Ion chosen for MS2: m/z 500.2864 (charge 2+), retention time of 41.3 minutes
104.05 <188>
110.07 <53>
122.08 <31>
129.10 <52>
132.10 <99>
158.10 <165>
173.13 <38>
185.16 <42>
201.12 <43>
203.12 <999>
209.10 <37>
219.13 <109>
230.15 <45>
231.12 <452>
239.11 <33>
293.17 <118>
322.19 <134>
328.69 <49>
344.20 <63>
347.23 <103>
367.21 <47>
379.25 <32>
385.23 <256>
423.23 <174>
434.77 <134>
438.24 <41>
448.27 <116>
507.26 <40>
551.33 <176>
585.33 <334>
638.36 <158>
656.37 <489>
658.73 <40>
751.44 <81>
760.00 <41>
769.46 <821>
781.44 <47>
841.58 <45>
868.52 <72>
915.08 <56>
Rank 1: MVIAHTKSL
Reliability: very strong
Elemental formula: C44H78N12O12S
Mass error: -0.0 ppm
Backbone bonds with an ion: 8 of 8
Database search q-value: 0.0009
Protein match: Beta-glucuronidase (GUSB, P08236)
Species: Homo sapiens
Order not shown by the fragments: none
Annotation: 132.10 is y1, 219.13 is y2, 347.23 is y3, 448.27 is y4, 585.33 is y5, 293.17 is y5++, 656.37 is y6, 328.69 is y6++, 769.46 is y7, 385.23 is y7++, 868.52 is y8, 434.77 is y8++, 231.12 is b2, 344.20 is b3, 781.44 is b7, 201.12 is y2-H2O, 638.36 is y6-H2O, 751.44 is y7-H2O, 203.12 is a2, 209.10 is internal AH, 230.15 is internal TK, 239.11 is internal HT, 322.19 is internal IAH, 367.21 is internal HTK, 423.23 is internal IAHT, 438.24 is internal AHTK, 104.05 is imm(M), 110.07 is imm(H)

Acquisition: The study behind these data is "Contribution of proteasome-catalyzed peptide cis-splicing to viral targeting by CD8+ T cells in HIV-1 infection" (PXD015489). organism=Homo sapiens. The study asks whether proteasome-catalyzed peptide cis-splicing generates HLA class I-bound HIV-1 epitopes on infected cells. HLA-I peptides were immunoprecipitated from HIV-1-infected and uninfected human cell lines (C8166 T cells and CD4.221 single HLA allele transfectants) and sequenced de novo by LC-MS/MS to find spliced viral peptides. Cells lysed, HLA-I complexes immunoprecipitated with W6/32, peptides acid-eluted, RP-HPLC fractionated (odd/even pools without beta2-microglobulin), label-free LC-MS/MS on Orbitrap Fusion Lumos with de novo sequencing. The sample: strain: CD4.221 HLA-C*03:03 transfectant; material: B cell line cells; treatment: HIV-1 NL4-3 infection; extract: HLA class I-bound peptides (W6/32 immunoprecipitation). No enzymatic digestion preceded the measurement of these peptides. Spectra from Orbitrap Fusion Lumos.